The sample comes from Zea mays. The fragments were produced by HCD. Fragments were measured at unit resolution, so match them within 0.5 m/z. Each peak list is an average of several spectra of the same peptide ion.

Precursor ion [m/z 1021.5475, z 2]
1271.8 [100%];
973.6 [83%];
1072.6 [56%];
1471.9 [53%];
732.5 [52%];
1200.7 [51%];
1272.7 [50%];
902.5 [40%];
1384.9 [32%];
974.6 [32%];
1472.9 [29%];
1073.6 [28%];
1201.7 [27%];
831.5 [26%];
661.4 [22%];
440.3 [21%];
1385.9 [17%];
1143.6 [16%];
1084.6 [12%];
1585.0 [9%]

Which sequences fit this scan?
IEGASLSIAQVAAVATGAGEAR, very high, 99%

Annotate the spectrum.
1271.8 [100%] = y14;
973.6 [83%] = y11;
1072.6 [56%] = y12;
1471.9 [53%] = y16;
732.5 [52%] = y8;
1200.7 [51%] = y13;
1272.7 [50%] = y14 M+1;
902.5 [40%] = y10;
1384.9 [32%] = y15;
974.6 [32%] = y11 M+1;
1472.9 [29%] = y16 M+1;
1073.6 [28%] = y12 M+1;
1201.7 [27%] = y13 M+1;
831.5 [26%] = y9;
661.4 [22%] = y7;
440.3 [21%] = b5-H2O;
1385.9 [17%] = y15 M+1;
1143.6 [16%] = unassigned;
1084.6 [12%] = unassigned;
1585.0 [9%] = y17